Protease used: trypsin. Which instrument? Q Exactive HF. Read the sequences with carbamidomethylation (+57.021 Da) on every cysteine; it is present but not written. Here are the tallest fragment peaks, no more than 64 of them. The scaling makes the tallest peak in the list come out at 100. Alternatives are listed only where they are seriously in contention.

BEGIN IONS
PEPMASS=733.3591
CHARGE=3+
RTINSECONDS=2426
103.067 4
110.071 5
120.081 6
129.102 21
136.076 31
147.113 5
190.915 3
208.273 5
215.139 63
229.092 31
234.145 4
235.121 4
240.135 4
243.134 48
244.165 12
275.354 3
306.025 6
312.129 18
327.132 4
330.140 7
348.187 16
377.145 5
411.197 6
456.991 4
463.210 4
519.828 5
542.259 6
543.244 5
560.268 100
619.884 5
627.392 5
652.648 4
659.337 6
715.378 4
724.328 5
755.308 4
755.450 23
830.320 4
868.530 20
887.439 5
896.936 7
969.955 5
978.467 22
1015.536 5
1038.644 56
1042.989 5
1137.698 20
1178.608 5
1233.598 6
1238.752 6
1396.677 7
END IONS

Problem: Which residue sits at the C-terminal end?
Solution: K, that is, lysine.

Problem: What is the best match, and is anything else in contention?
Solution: LEYGDNAEKYKDLVPDNSK (prob. 0.99)

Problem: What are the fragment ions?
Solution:
| m/z | ion |
|---|---|
| 147.113 | y1 |
| 234.145 | y2 |
| 348.187 | y3 |
| 560.268 | y5 |
| 659.337 | y6 |
| 887.439 | y8 |
| 1015.536 | y9 |
| 1178.608 | y10 |
| 896.936 | y16 2+ |
| 978.467 | y17 2+ |
| 652.648 | y17 3+ |
| 1042.989 | y18 2+ |
| 243.134 | b2 |
| 463.210 | b4 |
| 129.102 | y1-H2O |
| 542.259 | y5-H2O |
| 543.244 | y5-NH3 |
| 969.955 | y17-NH3 2+ |
| 215.139 | a2 |
| 327.132 | internal PDN |
| 136.076 | imm(Y) |
Probable second peptide in the scan: NNTVGLIQLNRPK, 2+, precursor 733.93. Ions: b2 229.092, y2 244.165, b3 330.140, y5 627.392, y6 755.450, y7 868.530, y9 1038.644, y11 1238.752